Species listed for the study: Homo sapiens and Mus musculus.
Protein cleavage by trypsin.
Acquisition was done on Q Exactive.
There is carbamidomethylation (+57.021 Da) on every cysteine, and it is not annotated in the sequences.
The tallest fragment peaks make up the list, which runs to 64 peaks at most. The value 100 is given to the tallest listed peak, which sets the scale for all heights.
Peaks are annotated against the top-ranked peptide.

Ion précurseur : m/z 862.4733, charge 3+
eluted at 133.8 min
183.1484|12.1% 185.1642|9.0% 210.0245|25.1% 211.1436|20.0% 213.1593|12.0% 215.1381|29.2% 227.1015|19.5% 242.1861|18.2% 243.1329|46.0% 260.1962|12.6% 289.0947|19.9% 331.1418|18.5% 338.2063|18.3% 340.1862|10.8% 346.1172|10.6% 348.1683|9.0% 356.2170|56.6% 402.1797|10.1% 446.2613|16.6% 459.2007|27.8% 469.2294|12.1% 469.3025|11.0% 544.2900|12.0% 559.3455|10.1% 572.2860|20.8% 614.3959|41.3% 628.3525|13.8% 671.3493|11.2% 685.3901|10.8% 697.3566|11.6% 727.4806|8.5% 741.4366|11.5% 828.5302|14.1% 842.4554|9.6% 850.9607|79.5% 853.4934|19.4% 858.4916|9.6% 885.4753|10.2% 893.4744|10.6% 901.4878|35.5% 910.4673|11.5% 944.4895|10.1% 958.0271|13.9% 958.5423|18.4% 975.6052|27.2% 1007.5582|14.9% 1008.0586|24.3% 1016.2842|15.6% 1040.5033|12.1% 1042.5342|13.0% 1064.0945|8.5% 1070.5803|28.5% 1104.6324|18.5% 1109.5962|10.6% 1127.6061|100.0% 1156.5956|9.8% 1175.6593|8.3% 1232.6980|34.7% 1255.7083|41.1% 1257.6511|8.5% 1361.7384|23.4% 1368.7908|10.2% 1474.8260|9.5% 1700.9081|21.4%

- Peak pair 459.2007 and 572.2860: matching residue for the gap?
  The interval measures 113.0853 and matches leucine or isoleucine (L/I), residue mass 113.0841.

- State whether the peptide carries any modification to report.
  None.

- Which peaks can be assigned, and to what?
  614.40	y5
727.48	y6 +L
828.53	y7 +T
975.61	y8 +F
1104.63	y9 +E
1175.66	y10 +A
1232.70	y11 +G
1361.74	y12 +E
1474.83	y13 +L
1700.91	y15 +PE
850.96	y15++
901.49	y16++ +T
958.03	y17++ +L
1007.56	y18++ +V
1064.09	y19++ +I
331.14	b3 +LGC
459.20	b4 +Q
572.29	b5 +I
671.35	b6 +V
885.48	b8 +LT
842.46	y15-NH3++
544.29	a5
340.19	int. PEL
346.12	int. GCQ
402.18	int. CQI
469.23	int. PELE
1008.06	y18++ isotope

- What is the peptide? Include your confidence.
  1) LGCQIVLTPELEGAEFTLPKITR: 99%

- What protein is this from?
  Ferredoxin-2, mitochondrial (FDX2, Q6P4F2, Homo sapiens), residues 149 to 171.